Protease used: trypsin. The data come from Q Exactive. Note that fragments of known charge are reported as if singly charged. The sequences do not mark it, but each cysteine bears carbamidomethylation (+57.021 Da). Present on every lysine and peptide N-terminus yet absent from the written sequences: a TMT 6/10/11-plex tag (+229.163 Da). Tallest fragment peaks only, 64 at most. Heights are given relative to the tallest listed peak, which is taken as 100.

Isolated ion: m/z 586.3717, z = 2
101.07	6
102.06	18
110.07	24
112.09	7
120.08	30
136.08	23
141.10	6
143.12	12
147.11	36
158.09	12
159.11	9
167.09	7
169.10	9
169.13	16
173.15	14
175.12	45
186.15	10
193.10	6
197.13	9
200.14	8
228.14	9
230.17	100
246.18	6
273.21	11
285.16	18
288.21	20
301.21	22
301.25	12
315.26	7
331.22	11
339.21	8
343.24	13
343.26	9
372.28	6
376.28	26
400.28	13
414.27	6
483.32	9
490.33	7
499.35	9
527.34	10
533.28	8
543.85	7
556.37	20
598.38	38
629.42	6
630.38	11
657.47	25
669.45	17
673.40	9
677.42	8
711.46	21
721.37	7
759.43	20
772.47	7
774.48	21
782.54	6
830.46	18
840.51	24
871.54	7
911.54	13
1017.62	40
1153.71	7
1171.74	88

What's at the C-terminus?
Arginine [R].

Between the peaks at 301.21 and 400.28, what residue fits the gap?
That is a gap of 99.07, so it matches valine (V) (residue mass 99.07).

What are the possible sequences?
AVVGIITNR
Probability: 0.99

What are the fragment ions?
175.12: y1, 673.40: y6, 772.47: y7, 871.54: y8, 301.21: b1, 400.28: b2, 499.35: b3, 556.37: b4, 669.45: b5, 782.54: b6, 158.09: y1-17, 273.21: a1, 372.28: a2, 1171.74: prec, 112.09: imm(R-17), 230.17: tag ion

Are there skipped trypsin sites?
No missed sites.

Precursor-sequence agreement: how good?
theoretical_mz=586.3716; error=+0.1 ppm.